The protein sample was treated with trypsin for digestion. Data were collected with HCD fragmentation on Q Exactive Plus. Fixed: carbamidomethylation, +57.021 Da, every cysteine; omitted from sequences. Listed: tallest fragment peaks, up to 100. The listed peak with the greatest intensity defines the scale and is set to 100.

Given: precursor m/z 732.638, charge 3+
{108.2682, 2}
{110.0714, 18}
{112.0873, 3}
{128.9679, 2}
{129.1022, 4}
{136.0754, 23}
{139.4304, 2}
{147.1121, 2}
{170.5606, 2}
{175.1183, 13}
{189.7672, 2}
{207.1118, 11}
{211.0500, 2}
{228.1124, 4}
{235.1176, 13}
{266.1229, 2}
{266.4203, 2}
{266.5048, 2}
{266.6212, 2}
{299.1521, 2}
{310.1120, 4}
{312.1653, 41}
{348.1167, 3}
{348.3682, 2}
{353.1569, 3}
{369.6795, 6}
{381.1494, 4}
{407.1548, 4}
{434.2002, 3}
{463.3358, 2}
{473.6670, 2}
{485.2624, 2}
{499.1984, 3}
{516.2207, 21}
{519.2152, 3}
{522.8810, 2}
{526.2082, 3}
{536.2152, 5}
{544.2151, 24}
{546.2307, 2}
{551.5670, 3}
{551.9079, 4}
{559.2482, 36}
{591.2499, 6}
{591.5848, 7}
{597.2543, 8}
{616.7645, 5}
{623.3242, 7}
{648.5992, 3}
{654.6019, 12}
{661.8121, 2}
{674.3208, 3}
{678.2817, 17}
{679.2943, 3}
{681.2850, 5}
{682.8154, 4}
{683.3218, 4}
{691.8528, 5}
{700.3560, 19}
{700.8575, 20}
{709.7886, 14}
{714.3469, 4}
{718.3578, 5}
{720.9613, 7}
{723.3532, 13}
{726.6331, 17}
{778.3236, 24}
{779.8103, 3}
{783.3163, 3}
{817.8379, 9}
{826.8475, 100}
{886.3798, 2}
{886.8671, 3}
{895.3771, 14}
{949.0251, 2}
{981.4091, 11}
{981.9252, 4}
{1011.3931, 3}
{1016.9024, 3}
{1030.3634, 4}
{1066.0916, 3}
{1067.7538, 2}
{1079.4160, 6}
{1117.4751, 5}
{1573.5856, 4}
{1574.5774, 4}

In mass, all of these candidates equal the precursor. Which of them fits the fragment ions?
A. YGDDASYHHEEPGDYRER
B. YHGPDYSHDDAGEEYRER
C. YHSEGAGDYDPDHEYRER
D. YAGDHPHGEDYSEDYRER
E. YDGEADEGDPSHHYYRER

Option D, YAGDHPHGEDYSEDYRER.

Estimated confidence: firm
Annotation: {"Imm-H": 110.0714, "Imm-R-NH3": 112.0873, "Imm-Y": 136.0754, "y1": 175.1183, "a2": 207.1118, "HP internal": 235.1176, "GDH internal": 310.1120, "y4(2+)": 312.1653, "y5(2+)": 369.6795, "AGDH internal": 381.1494, "b4": 407.1548, "y6(2+)": 434.2002, "a5": 516.2207, "b5-H2O": 526.2082, "b5": 544.2151, "y8(2+)": 559.2482, "y9(2+)": 616.7645, "y4": 623.3242, "y16(3+)": 654.6019, "y17(3+)": 678.2817, "y10(2+)": 681.2850, "y11(2+)": 709.7886, "precursor-H2O(3+)": 726.6331, "b7": 778.3236, "y13-H2O(2+)": 817.8379, "y13(2+)": 826.8475, "y14-H2O(2+)": 886.3798, "y14-NH3(2+)": 886.8671, "y14(2+)": 895.3771, "y16(2+)": 981.4091, "b17(2+)": 1011.3931, "b10": 1079.4160, "b14": 1573.5856, "b14 13C": 1574.5774}